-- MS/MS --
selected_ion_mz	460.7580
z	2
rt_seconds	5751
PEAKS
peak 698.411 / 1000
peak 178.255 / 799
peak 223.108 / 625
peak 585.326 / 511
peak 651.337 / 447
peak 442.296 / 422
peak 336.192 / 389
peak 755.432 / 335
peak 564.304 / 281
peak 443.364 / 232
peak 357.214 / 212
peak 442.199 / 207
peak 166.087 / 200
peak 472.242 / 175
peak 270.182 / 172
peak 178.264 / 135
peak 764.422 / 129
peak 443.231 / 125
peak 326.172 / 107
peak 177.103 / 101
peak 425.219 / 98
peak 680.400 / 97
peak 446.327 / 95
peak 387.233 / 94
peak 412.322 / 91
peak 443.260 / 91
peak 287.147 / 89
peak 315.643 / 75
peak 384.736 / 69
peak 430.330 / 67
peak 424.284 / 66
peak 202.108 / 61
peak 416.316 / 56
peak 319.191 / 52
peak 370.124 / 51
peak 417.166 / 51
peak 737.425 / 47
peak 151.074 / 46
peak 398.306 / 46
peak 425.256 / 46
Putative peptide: GVISDLLGF [very high]
Molecular formula: C43H69N9O13
Monoisotopic mass: 919.5015 Da
Bonds covered: 7 of 8
Residues whose order the peaks leave open: G1-V2
Assigned peaks: y1 (166.087), y2 (223.108), b3 (270.182), y3 (336.192), b4 (357.214), b5 (472.242), y5 (564.304), b6 (585.326), y6 (651.337), b7-H2O (680.400), b7 (698.411), b8-H2O (737.425), b8 (755.432), y7 (764.422)

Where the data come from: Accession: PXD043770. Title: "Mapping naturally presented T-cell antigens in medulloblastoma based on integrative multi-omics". Sample species: Homo sapiens. Recorded for this sample: material: brain tumor tissue; clinical group: medulloblastoma; extract: HLA class I immunoprecipitation (W6/32). Protease digestion: not performed. For these measurements the instrument was Orbitrap Fusion Lumos and fragmentation was done by CID.